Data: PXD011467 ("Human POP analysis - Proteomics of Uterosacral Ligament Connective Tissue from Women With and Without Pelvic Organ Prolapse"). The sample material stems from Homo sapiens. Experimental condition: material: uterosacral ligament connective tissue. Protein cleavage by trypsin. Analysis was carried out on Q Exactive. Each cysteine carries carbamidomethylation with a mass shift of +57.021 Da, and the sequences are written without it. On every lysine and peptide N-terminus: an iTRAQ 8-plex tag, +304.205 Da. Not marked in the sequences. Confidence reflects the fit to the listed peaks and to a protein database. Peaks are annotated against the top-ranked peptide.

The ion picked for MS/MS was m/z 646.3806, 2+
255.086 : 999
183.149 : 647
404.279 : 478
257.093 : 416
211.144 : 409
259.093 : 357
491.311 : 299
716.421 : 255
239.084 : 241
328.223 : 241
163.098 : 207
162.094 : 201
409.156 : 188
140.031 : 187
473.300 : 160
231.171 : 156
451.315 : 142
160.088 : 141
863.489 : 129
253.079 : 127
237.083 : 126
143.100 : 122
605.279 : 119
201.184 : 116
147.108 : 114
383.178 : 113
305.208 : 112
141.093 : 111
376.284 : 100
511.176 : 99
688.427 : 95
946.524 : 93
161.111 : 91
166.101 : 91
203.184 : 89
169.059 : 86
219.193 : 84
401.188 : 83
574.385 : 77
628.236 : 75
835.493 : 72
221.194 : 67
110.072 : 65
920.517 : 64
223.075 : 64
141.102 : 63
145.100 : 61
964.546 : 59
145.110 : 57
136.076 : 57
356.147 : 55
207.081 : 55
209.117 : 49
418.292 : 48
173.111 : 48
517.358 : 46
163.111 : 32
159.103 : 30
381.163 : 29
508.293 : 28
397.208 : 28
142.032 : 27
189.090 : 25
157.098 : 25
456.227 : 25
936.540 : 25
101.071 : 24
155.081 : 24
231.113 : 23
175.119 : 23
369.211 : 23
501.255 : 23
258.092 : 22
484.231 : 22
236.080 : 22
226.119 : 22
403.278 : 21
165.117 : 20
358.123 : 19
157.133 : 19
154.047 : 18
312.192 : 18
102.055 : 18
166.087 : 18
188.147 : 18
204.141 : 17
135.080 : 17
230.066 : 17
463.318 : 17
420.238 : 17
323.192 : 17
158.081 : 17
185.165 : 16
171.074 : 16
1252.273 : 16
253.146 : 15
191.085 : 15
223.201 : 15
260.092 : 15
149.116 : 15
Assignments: 226.12 = internal PGA | 231.17 = y2 | 312.19 = internal TPL | 328.22 = y3 | 376.28 = a1 | 404.28 = b1 | 463.32 = a2 | 473.30 = b2-H2O | 491.31 = b2 | 688.43 = a5 | 716.42 = b5 | 835.49 = a6 | 863.49 = b6 | 936.54 = a7 | 946.52 = b7-H2O | 964.55 = b7
Best hit: VSPGAFTPLV
Estimated confidence: almost certain
Modified residues: only the fixed ones | Molecular formula: C54[13C]7H98N13[15N]O16 | Calculated monoisotopic mass: 1290.7490 Da | Mass error: -1.9 ppm | Protein's organism: Homo sapiens | Termini: one end was not made by the enzyme